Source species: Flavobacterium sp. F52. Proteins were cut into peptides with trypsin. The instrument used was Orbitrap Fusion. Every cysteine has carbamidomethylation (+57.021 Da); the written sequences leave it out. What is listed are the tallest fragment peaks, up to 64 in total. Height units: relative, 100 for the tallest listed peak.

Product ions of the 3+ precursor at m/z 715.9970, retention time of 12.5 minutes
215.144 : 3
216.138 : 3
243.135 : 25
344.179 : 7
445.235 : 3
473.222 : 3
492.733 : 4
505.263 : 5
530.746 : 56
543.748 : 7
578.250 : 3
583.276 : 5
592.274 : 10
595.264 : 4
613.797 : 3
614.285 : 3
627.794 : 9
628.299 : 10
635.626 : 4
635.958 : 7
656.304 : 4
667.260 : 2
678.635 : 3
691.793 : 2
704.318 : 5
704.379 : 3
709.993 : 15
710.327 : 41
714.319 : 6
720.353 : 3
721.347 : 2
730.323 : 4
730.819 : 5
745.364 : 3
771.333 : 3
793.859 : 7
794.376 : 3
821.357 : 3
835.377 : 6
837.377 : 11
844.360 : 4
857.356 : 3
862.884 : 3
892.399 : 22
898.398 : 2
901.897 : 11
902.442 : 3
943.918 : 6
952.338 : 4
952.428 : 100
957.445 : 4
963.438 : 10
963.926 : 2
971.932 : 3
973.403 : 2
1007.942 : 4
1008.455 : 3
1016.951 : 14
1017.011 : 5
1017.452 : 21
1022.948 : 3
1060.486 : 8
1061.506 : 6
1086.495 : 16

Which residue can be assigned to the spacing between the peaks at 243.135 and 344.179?
A residue mass of 101.048, that of threonine (T), matches the observed gap of 101.044.

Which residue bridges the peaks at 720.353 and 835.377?
The two peaks differ by 115.024; this matches aspartate (D), residue mass 115.027.

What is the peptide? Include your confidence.
IETESKGPDEPAGDNTTAEGK
Confidence: 0.99
Alternative assignments: -

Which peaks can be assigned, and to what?
243.14 b_2 | 344.18 b_3 | 473.22 b_4 | 505.26 y_5 | 530.75 y_11++ | 543.75 b_10++ | 583.28 b_11-H2O++ | 592.27 b_11++ | 595.26 y_12++ | 627.79 b_12++ | 628.30 b_12++ isotope | 656.30 b_13++ | 709.99 precursor-H2O+++ | 710.33 precursor-NH3+++ | 720.35 y_7 | 745.36 b_7 | 793.86 y_16++ | 821.36 b_16++ | 835.38 y_8 | 837.38 y_17++ | 862.88 b_17-H2O++ | 892.40 y_9 | 898.40 b_18-H2O++ | 901.90 y_18++ | 943.92 y_19-NH3++ | 952.43 y_19++ | 957.45 b_9 | 963.44 y_10 | 971.93 b_19++ | 1007.94 y_20-H2O++ | 1008.46 y_20-NH3++ | 1016.95 y_20++ | 1017.45 y_20++ isotope | 1060.49 y_11 | 1086.50 b_10

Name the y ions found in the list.
y5, y7, y8, y9, y10, y11, y12, y16, y17, y18, y19 and y20.

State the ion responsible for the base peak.
m/z 952.428 is labelled y_19++, which refers to the last 19 residues (TESKGPDEPAGDNTTAEGK), charge 2+.